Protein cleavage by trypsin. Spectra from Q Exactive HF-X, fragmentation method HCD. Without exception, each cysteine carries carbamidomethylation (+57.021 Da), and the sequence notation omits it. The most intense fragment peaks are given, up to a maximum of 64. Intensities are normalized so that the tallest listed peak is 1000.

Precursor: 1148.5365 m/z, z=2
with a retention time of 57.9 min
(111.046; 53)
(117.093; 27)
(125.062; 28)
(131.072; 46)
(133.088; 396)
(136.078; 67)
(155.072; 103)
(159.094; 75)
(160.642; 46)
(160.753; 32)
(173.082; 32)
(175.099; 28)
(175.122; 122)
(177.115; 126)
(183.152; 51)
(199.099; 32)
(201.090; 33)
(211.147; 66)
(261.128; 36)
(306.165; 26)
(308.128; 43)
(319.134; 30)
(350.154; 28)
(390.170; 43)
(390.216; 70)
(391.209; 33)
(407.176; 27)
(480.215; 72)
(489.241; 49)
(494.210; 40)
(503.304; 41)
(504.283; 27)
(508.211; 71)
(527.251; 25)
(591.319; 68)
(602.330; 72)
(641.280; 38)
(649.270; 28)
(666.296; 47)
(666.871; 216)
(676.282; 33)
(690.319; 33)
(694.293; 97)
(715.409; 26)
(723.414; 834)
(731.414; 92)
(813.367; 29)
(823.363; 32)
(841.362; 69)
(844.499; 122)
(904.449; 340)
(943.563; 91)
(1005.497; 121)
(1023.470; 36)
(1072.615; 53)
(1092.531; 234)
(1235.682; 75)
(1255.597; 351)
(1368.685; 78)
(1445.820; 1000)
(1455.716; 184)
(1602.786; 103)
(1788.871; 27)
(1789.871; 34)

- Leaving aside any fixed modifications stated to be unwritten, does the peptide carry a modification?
  No, none to report.

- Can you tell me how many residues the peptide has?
  Peptide length = 20 residues.

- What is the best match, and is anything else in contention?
  AESGYWFSIYSTPSESLTDR (0.99)

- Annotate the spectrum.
  175.122 y1+; 504.283 y4+; 591.319 y5+; 904.449 y8+; 1005.497 y9+; 1092.531 y10+; 1255.597 y11+; 1368.685 y12+; 1455.716 y13+; 1602.786 y14+; 1788.871 y15+; 201.090 b2+; 508.211 b5+; 694.293 b6+; 841.362 b7+; 676.282 b6-H2O+; 1023.470 b9-H2O+; 480.215 a5+; 666.296 a6+; 813.367 a7+; 308.128 internal SGY; 407.176 internal GYW; 494.210 internal SGYW; 136.078 imm(Y); 159.094 imm(W); 1789.871 y15+ M+1

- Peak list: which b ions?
  b2, b5, b6 and b7.

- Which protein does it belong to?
  Anaerobic ribonucleoside-triphosphate reductase (nrdD, A0A291BWD3, Brochothrix thermosphacta), residues 444 to 463.